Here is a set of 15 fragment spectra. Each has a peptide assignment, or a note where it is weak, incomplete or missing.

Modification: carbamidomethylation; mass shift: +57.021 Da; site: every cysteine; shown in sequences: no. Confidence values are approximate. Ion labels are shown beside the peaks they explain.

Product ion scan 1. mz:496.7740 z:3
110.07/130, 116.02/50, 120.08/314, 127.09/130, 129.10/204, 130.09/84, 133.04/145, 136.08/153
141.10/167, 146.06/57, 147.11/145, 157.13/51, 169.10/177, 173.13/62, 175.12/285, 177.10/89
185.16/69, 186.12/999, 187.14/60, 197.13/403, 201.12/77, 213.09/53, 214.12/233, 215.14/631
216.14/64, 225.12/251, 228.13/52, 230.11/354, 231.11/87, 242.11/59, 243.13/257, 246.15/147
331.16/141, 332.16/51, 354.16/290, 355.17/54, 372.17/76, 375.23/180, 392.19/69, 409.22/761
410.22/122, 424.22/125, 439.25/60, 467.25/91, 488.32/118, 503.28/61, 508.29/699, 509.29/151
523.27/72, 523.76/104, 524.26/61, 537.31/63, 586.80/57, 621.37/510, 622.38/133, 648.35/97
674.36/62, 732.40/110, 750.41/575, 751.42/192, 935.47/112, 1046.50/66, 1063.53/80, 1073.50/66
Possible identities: not identified

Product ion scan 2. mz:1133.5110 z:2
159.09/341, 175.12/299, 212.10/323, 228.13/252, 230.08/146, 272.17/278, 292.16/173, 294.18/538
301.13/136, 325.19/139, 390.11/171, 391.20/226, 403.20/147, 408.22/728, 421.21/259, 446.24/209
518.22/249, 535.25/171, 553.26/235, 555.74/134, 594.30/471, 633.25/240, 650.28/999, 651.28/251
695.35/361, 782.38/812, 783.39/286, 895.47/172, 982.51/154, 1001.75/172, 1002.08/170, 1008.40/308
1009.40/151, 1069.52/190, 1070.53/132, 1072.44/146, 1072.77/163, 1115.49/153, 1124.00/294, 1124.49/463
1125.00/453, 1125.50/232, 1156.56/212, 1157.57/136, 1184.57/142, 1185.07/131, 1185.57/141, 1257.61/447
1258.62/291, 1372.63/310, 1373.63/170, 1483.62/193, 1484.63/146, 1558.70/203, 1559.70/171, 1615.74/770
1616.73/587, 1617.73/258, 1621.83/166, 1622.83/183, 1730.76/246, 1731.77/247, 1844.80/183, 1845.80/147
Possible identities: not identified

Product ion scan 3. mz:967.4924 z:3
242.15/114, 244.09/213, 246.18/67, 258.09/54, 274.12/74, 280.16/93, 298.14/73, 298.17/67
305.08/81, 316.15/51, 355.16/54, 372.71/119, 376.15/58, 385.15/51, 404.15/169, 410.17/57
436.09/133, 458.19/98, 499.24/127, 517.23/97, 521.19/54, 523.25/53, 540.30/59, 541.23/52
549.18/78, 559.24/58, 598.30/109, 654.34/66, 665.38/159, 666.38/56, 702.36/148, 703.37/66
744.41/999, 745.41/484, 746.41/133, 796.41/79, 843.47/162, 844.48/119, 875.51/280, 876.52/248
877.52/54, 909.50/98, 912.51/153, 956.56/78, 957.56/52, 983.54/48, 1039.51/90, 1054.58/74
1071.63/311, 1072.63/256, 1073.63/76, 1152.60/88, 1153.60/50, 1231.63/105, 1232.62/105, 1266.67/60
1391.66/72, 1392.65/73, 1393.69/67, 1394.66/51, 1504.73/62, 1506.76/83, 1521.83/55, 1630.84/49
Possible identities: unassigned

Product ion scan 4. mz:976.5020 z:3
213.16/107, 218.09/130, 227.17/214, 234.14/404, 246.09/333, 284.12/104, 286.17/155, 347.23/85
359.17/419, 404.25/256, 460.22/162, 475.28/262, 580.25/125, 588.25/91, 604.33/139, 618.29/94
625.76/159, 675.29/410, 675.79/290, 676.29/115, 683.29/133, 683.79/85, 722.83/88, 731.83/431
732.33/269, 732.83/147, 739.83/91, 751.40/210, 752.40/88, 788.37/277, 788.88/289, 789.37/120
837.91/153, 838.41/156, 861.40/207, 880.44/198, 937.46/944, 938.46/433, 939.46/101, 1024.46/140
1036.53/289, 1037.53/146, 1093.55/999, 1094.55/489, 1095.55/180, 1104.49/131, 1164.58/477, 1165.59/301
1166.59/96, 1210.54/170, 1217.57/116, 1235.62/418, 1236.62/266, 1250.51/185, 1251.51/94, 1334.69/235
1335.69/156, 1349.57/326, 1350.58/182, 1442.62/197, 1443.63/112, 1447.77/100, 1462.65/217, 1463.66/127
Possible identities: unknown

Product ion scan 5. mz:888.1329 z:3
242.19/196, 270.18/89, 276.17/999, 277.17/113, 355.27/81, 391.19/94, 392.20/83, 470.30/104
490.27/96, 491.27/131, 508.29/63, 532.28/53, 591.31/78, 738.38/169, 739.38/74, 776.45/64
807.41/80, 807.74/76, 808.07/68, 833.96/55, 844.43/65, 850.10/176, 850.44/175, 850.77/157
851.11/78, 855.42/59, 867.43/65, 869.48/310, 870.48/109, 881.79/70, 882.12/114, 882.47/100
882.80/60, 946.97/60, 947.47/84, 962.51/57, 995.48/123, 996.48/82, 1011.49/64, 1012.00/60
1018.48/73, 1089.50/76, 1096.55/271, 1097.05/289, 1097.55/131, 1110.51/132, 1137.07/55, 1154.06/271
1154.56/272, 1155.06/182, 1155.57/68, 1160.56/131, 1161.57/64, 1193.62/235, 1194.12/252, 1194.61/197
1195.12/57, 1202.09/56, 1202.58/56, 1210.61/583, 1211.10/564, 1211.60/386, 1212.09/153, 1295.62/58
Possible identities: no reliable match

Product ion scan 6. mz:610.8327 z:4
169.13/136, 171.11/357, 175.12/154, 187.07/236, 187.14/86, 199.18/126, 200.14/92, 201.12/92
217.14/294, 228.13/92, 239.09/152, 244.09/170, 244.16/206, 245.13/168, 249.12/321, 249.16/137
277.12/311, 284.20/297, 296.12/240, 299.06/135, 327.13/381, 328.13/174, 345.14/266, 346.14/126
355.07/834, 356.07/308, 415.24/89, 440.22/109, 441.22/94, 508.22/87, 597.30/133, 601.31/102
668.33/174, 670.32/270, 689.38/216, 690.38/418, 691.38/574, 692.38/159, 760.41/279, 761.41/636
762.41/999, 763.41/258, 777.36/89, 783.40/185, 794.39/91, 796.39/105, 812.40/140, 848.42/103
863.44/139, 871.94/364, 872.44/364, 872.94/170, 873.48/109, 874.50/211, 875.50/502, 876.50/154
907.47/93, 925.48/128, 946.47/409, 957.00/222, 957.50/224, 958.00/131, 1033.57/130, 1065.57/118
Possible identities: unknown

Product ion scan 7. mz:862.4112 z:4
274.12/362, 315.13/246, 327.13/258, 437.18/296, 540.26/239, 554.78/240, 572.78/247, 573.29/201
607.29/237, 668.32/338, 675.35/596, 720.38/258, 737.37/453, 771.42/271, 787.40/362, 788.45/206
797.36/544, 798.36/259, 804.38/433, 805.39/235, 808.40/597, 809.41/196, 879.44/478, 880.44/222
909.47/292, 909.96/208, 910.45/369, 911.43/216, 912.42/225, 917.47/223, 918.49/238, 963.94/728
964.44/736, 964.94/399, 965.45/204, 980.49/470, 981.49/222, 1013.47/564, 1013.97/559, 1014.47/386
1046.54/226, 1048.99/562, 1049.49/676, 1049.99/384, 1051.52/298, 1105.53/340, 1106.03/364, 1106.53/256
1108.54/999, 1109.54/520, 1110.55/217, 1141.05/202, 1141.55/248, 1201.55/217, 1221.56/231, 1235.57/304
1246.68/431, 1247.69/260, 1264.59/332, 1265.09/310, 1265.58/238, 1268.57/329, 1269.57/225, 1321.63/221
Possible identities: not identified

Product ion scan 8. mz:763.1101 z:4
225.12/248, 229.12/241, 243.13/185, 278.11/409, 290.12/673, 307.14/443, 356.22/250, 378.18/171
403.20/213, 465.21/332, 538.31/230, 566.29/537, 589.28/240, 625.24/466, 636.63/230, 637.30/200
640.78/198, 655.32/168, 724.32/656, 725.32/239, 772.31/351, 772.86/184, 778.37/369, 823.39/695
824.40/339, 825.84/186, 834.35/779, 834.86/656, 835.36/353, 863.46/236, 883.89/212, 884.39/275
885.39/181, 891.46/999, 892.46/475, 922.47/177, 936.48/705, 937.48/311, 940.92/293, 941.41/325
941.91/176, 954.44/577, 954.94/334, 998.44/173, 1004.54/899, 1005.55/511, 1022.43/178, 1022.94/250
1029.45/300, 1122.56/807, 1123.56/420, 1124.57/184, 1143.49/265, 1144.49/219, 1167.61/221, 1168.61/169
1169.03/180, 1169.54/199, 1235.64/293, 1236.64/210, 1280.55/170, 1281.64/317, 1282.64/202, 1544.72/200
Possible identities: no confident match

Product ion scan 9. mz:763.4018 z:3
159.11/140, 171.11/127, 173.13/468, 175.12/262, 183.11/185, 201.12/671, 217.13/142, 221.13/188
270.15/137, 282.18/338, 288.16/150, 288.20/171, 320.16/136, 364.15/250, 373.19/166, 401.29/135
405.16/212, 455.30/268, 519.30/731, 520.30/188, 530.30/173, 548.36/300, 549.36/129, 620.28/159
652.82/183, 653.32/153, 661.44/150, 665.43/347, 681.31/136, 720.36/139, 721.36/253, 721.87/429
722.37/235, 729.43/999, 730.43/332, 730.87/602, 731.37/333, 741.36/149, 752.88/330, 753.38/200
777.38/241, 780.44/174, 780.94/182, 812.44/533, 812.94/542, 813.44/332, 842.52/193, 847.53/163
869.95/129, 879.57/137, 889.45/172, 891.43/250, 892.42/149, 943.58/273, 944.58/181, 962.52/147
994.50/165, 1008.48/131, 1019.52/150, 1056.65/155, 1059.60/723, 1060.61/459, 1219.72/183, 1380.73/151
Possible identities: unassigned

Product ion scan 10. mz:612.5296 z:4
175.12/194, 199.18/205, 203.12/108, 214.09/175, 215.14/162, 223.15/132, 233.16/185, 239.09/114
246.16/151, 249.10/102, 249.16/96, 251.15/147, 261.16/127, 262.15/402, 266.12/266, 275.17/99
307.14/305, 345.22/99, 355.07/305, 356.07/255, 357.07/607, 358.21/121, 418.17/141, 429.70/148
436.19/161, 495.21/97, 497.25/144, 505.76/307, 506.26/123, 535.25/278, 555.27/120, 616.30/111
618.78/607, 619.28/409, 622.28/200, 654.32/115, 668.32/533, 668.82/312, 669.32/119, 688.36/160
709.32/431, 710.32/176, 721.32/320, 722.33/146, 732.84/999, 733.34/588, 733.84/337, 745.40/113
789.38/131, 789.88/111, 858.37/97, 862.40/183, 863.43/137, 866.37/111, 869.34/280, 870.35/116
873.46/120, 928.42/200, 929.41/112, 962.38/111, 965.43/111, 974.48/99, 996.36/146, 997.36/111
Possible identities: no reliable match

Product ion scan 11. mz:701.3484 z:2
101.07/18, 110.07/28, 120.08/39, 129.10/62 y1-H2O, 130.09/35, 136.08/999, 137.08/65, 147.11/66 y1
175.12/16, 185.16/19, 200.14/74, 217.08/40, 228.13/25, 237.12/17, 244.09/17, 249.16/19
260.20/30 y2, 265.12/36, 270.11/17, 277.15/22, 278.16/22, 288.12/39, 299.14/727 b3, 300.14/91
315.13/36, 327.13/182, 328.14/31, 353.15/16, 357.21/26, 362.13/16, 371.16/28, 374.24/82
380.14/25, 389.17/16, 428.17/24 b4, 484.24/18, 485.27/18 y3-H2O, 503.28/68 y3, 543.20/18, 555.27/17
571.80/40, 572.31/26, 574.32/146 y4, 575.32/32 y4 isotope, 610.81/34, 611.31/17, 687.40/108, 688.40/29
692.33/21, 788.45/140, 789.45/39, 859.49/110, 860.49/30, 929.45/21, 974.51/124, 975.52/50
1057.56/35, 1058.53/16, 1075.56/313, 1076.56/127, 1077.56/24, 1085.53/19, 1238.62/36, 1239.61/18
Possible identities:
#1 (ac)-AKGELAGTGAY(ph)IK with an M+1 precursor (confidence 75%)
#2 PM(ox)APQNDKNEIK with an M+1 precursor (confidence 10%)

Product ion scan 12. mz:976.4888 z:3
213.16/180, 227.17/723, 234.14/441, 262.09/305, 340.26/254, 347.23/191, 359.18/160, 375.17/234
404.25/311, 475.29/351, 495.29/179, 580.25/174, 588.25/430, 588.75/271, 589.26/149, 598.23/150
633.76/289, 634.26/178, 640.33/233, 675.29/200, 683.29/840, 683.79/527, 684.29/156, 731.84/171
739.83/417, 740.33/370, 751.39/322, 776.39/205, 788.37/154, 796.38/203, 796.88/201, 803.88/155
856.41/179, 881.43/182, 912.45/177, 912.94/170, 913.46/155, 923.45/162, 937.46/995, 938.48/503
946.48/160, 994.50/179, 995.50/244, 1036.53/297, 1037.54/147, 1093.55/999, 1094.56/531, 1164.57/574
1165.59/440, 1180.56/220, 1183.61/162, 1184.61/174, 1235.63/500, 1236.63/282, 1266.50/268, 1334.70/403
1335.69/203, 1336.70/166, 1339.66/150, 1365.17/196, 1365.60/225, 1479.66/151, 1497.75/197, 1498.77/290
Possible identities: no confident match

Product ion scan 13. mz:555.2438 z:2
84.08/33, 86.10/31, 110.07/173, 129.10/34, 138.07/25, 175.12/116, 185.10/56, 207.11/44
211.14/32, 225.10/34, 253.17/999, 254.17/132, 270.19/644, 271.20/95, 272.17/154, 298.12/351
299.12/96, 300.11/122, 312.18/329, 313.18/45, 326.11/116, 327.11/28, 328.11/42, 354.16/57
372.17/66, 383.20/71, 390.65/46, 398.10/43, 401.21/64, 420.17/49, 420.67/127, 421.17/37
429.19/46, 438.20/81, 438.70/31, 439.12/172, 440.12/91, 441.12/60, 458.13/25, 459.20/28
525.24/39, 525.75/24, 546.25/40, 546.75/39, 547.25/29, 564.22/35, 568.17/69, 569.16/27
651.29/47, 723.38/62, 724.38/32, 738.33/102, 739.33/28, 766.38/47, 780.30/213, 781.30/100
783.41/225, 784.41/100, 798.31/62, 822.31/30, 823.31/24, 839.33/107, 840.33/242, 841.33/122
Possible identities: unknown

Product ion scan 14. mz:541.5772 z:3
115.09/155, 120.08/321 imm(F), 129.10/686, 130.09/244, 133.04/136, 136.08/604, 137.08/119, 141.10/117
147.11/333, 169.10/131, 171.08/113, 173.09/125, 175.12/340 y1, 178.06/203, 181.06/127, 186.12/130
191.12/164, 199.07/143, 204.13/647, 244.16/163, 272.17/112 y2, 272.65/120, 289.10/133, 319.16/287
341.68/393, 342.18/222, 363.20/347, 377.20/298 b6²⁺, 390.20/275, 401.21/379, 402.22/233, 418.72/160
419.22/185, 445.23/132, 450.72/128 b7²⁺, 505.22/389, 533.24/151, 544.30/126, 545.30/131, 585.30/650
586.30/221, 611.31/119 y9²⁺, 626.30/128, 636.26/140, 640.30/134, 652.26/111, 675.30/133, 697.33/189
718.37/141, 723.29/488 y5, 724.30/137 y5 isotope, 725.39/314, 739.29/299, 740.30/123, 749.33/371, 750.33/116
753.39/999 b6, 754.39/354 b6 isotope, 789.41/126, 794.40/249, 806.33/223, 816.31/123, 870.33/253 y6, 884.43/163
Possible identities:
#1 (ac)-MIDLS(ph)AFS(ph)RKPR (confidence 45%)

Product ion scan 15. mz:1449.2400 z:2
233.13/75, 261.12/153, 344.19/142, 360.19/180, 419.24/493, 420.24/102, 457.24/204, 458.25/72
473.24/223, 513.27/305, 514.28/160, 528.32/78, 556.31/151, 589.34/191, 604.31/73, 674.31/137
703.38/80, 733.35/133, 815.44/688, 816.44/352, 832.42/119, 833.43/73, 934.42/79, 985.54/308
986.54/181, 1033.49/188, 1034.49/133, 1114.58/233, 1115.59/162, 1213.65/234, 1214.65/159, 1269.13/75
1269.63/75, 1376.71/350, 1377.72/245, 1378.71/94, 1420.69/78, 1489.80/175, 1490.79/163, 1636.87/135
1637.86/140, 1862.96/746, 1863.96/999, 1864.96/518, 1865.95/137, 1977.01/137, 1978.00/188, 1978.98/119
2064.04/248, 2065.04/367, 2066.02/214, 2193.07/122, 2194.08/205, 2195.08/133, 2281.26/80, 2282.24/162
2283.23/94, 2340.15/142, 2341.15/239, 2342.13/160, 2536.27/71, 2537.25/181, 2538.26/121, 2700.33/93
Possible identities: no reliable match

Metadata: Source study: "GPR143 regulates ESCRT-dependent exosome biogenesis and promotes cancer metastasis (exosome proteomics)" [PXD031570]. Organism of origin: Homo sapiens. Data were collected on Q Exactive. Fragment masses are of low resolution, good to about 0.5 m/z.